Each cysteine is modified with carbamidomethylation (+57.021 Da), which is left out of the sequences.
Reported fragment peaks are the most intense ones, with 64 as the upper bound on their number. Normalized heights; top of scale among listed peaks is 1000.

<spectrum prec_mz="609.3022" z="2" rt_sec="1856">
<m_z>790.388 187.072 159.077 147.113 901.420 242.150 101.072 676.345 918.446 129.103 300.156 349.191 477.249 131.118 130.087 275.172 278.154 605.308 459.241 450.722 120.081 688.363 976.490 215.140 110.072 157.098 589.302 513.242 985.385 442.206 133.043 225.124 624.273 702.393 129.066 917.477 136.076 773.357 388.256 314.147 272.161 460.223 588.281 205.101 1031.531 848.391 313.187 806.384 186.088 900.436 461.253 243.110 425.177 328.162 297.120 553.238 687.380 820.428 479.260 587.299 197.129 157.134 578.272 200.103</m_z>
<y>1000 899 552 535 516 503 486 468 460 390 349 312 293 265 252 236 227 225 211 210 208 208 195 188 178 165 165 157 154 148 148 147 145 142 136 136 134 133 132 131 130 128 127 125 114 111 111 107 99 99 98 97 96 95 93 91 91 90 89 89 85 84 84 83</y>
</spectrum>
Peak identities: y1 +K (147.11) | y2 +M (278.15) | y3 +A (349.19) | y4 +Q (477.25) | y5 +Q (605.31) | y6 +A (676.35) | y7 +N (790.39) | y8 +Q (918.45) | y9 +L (1031.53) | b2 +DA (187.07) | b3 +L (300.16) | y1-H2O (129.10) | y1-NH3 (130.09) | y4-H2O (459.24) | y4-NH3 (460.22) | y5-NH3 (588.28) | y7-NH3 (773.36) | y8-NH3 (901.42) | a2 (159.08) | a3 (272.16) | int NA (186.09) | int AQ (200.10) | int LQ (242.15) | int QN (243.11) | int ALQ (313.19) | int QNA (314.15) | int AQQ (328.16) | int QNAQ (442.21) | immonium Q (101.07)
Shortlist:
* DALQNAQQAMK | 0.99
Formula: C49H84N16O18S
Error: +2.3 ppm
Bond coverage: 9 of 10
Observed mass: 1216.590 Da
Stretches of unproven order: D1-A2

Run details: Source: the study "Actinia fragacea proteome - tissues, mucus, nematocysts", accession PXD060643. The sample originates from Actinia fragacea. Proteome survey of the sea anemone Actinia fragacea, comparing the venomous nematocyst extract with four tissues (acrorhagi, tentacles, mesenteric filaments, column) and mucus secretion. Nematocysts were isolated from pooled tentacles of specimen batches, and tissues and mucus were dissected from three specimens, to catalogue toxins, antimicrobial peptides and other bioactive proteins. Sample details: extract: SDT buffer protein extract, trypsin digest. The enzyme used for digestion was trypsin. Instrument = Q Exactive HF; fragmentation = HCD.